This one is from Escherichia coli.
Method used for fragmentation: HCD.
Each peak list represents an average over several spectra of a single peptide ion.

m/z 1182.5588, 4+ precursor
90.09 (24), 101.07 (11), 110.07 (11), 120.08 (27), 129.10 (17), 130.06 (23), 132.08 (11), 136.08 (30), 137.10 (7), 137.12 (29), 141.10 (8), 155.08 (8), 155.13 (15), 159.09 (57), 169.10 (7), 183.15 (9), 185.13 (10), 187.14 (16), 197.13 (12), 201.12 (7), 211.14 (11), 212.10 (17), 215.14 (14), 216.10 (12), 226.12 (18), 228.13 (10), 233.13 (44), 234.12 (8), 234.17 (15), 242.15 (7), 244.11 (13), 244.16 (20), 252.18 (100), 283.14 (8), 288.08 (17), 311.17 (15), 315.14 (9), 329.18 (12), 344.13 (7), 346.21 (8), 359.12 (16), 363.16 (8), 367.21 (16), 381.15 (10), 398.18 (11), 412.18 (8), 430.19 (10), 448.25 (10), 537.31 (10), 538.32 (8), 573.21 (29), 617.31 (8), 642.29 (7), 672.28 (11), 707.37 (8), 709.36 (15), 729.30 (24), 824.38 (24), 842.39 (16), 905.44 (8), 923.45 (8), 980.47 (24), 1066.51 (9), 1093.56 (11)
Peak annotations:
y2 +PK	244.16
b2 +LT	215.14
b3 +N	329.18
b8	905.44
y1-H2O	129.10
b2-H2O	197.13
b3-H2O	311.17
a2	187.14
internal AIG	242.15
internal N(deam)GD	288.08
internal WGA	315.14
internal N(deam)GDA	359.12
internal TNF	363.16
internal SNLD	430.19
internal PYIWG	617.31
F immonium	120.08
Y immonium	136.08
W immonium	159.09
Suggested sequence: LTNFSNLDPDM(ox)LN(deam)KPFDPNNDYSIPYIWGATAIGVN(deam)GDAVDPK (very weak, 15%); alternatively LTNFSNLDPDM(ox)LNKPFDPNN(deam)DYSIPYIWGATAIGVN(deam)GDAVDPK (very weak, 15%); alternatively LTNFSNLDPDM(ox)LNKPFDPN(deam)NDYSIPYIWGATAIGVN(deam)GDAVDPK (very weak, 15%)
Too few site-determining ions to place the modification firmly.